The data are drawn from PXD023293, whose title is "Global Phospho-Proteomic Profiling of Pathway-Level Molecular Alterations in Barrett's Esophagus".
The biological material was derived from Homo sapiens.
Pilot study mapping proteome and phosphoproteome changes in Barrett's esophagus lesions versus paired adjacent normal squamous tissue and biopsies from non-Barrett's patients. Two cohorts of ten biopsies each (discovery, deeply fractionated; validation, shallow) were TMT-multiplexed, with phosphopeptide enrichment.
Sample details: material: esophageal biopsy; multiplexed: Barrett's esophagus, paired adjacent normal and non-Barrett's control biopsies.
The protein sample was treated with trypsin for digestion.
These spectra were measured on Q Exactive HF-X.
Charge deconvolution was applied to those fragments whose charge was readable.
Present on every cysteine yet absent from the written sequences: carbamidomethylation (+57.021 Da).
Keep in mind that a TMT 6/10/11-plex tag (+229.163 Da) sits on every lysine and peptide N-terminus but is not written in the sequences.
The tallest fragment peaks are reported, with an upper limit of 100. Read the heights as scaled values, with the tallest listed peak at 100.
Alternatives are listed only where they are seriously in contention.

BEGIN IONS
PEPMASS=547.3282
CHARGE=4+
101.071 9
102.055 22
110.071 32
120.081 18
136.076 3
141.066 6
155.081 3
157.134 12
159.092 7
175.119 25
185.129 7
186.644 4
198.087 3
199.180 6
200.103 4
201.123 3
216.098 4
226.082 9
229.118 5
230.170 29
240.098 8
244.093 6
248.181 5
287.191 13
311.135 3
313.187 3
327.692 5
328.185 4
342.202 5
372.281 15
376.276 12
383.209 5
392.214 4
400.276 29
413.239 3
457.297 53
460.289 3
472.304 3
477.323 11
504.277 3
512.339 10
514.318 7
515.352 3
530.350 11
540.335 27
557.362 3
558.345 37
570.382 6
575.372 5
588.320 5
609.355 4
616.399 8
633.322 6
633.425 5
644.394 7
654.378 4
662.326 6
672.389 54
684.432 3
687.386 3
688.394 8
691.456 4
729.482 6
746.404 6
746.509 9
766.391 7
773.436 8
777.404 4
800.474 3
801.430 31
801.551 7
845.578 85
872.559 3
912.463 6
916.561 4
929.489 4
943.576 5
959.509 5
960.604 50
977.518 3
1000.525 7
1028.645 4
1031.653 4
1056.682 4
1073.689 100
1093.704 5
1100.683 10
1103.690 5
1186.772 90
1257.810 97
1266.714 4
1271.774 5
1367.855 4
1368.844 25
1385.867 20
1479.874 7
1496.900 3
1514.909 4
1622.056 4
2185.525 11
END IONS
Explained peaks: 175.12 y(1) +R, 633.43 y(3) +TK, 746.51 y(4) +L, 845.58 y(5) +V, 960.60 y(6) +D, 1073.69 y(7) +I, 1186.77 y(8) +I, 1257.81 y(9) +A, 1385.87 y(10) +Q, 1514.91 y(11) +E, 287.19 b(1) +G, 400.28 b(2) +I, 457.30 b(3) +G, 558.35 b(4) +T, 672.39 b(5) +N, 801.43 b(6) +E, 929.49 b(7) +Q, 1000.53 b(8) +A, 515.35 y(2)-NH3, 616.40 y(3)-NH3, 729.48 y(4)-NH3, 943.58 y(6)-NH3, 1367.86 y(10)-H2O, 1368.84 y(10)-NH3, 684.43 y(10)-H2O^2, 1496.90 y(11)-H2O, 540.34 b(4)-H2O, 654.38 b(5)-H2O, 912.46 b(7)-NH3, 372.28 a(2), 530.35 a(4), 644.39 a(5), 773.44 a(6), 157.13 internal AI-CO, 185.13 internal AI, 198.09 internal TN-H2O, 200.10 internal QA, 201.12 internal ID-CO, 216.10 internal TN, 226.08 internal NE-H2O, 229.12 internal ID, 244.09 internal NE, 313.19 internal QAI, 328.19 internal IDV, 342.20 internal IID, 413.24 internal AIID, 101.07 imm. Q, 102.06 imm. E, 230.17 intact tag
Putative IDs:
- GIGTNEQAIIDVLTKR: 0.99
Theoretical neutral mass: 2185.2836 Da; Error: +0.0 ppm; Explained intensity: 76%; Cleavages seen: 14 of 15; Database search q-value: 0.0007